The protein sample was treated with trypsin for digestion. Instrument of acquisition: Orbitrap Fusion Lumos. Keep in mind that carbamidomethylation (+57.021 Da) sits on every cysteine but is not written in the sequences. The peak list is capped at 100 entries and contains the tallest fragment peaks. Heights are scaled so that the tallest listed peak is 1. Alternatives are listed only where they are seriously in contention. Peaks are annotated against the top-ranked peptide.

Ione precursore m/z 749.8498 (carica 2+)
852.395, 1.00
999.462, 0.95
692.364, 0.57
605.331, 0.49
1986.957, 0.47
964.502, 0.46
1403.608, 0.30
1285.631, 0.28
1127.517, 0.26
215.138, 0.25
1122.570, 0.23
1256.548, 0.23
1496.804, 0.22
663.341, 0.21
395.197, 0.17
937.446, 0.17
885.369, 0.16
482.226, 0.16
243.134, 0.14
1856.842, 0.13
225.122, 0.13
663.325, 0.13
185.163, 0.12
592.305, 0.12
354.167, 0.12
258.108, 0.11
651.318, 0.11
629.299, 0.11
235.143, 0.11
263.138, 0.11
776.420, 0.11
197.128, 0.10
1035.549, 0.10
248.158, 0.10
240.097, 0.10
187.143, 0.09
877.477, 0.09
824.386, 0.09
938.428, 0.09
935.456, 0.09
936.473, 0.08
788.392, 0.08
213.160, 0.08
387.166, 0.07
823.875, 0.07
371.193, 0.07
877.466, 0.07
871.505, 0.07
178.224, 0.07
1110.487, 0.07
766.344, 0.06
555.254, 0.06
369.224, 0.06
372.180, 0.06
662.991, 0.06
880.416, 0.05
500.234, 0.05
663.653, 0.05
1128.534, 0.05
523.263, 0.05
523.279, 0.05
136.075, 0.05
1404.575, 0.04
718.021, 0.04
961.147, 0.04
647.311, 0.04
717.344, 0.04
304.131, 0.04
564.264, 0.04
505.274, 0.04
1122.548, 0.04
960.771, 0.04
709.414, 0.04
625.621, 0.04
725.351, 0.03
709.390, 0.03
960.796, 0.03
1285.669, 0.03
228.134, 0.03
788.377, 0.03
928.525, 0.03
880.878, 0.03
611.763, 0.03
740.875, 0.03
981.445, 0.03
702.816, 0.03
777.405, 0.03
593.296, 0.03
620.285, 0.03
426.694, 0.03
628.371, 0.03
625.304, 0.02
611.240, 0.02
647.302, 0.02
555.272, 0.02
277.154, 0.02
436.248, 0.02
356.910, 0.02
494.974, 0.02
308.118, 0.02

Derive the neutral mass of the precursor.
With 1.00728 as the proton mass, (m/z − 1.00728) × 2 = 1497.685 Da.

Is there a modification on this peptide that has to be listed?
Yes, modified as follows: oxidation on M10.

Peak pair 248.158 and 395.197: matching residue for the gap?
The gap is 147.039, which matches methionine (M) with oxidation, residue mass 147.035.

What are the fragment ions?
- 248.158: y(2) +TK
- 395.197: y(3) +M[+15.9949]
- 605.331: y(5) +PI
- 692.364: y(6) +S
- 852.395: y(7) +C
- 999.462: y(8) +F
- 1127.517: y(9) +Q
- 564.264: y(9) 2+
- 243.134: b(2) +EL
- 372.180: b(3) +E
- 500.234: b(4) +Q
- 647.302: b(5) +F
- 788.392: y(7)-CH4SO
- 981.445: y(8)-H2O
- 1110.487: y(9)-NH3
- 555.254: y(9)-H2O 2+
- 225.122: b(2)-H2O
- 354.167: b(3)-H2O
- 482.226: b(4)-H2O
- 215.138: a(2)
- 240.097: internal-EQ-H2O
- 258.108: internal-EQ
- 371.193: internal-LEQ

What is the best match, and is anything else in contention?
ELEQFCSPIM[+15.9949]TK - 0.99

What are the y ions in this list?
y2, y3, y5, y6, y7, y8 and y9.

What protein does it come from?
Heat shock protein 68 (Hsp68, O97125), residues 594 to 605.

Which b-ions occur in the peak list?
b2, b3, b4 and b5.

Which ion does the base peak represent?
That's y(7) at m/z 852.395, in other words the last 7 residues (CSPIMTK), charge 1+.